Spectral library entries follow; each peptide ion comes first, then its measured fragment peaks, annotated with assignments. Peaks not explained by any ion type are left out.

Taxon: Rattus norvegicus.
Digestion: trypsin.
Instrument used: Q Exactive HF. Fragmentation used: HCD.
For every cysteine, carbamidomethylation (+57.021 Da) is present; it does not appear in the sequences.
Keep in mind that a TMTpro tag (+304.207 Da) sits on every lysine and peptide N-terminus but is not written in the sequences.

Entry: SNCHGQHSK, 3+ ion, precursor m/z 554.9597
988.458 : 0.097 (b_6)
860.398 : 0.114 (b_5)
803.377 : 0.140 (b_4)
775.382 : 0.180 (a_4)
675.411 : 0.316 (y_3)
666.320 : 0.704 (b_3)
657.399 : 0.076 (y_3-H2O)
638.327 : 0.472 (a_3)
538.352 : 1.000 (y_2)
506.290 : 0.375 (b_2)
494.733 : 0.276 (b_6²⁺)
478.293 : 0.074 (a_2)
451.320 : 0.544 (y_1)
430.749 : 0.081 (y_5²⁺)
430.704 : 0.320 (b_5²⁺)
402.193 : 0.246 (b_4²⁺)
392.246 : 0.210 (b_1)
338.209 : 0.218 (y_3²⁺)
329.203 : 0.102 (y_3-H2O²⁺)
323.147 : 0.099 (internal HGQ)
305.214 : 0.381 (tag ion)
298.097 : 0.073 (internal CH)
270.102 : 0.087 (internal CH-CO)
225.098 : 0.157 (internal HS)
195.088 : 0.138 (internal HG)
Posterior probability: 0.99

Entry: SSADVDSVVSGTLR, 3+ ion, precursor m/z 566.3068
966.469 : 0.061 (b_7)
948.458 : 0.163 (b_7-H2O)
933.497 : 0.059 (y_9)
879.437 : 0.080 (b_6)
818.472 : 0.085 (y_8)
800.463 : 0.063 (y_8-H2O)
764.410 : 0.079 (b_5)
731.439 : 0.067 (y_7)
665.342 : 1.000 (b_4)
632.372 : 0.538 (y_6)
614.362 : 0.061 (y_6-H2O)
550.315 : 0.170 (b_3)
533.304 : 0.361 (y_5)
522.320 : 0.055 (a_3)
516.278 : 0.035 (y_5-NH3)
479.278 : 0.107 (b_2)
461.267 : 0.063 (b_2-H2O)
446.272 : 0.153 (y_4)
429.245 : 0.031 (y_4-NH3)
392.246 : 0.110 (b_1)
305.214 : 0.351 (tag ion)
288.203 : 0.427 (y_2)
271.176 : 0.129 (y_2-NH3)
246.108 : 0.074 (internal SGT)
228.098 : 0.042 (internal SGT-H2O)
215.102 : 0.092 (internal DV)
187.108 : 0.146 (internal SV)
187.071 : 0.031 (internal AD)
175.119 : 0.454 (y_1)
159.113 : 0.074 (internal SV-CO)
158.092 : 0.132 (y_1-NH3)
Posterior probability: 0.99

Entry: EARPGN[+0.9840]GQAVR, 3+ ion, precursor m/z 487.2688
799.405 : 0.239 (y_8)
702.353 : 0.133 (y_7)
645.331 : 0.162 (y_6)
644.368 : 0.070 (b_3-NH3)
628.303 : 0.050 (y_6-NH3)
558.290 : 0.086 (b_8²⁺)
530.304 : 1.000 (y_5)
514.277 : 0.142 (y_10²⁺ iso1)
513.775 : 0.138 (y_10²⁺)
513.278 : 0.069 (y_5-NH3)
505.293 : 0.055 (b_2)
494.261 : 0.049 (b_7²⁺)
465.751 : 0.257 (b_6²⁺)
434.256 : 0.170 (b_1)
406.261 : 0.043 (a_1)
400.206 : 0.034 (y_8²⁺)
345.224 : 0.057 (y_3)
331.201 : 0.076 (b_3²⁺)
328.197 : 0.099 (y_3-NH3)
305.214 : 0.035 (tag ion)
274.187 : 0.045 (y_2)
270.108 : 0.063 (internal PGN[+0.9840])
257.161 : 0.078 (y_2-NH3)
257.124 : 0.163 (internal GQA)
228.145 : 0.053 (internal AR)
186.087 : 0.120 (internal GQ)
175.119 : 0.677 (y_1)
171.113 : 0.054 (internal AV)
158.092 : 0.187 (y_1-NH3)
157.108 : 0.044 (y_1-H2O)
143.118 : 0.060 (internal AV-CO)
Posterior probability: 0.99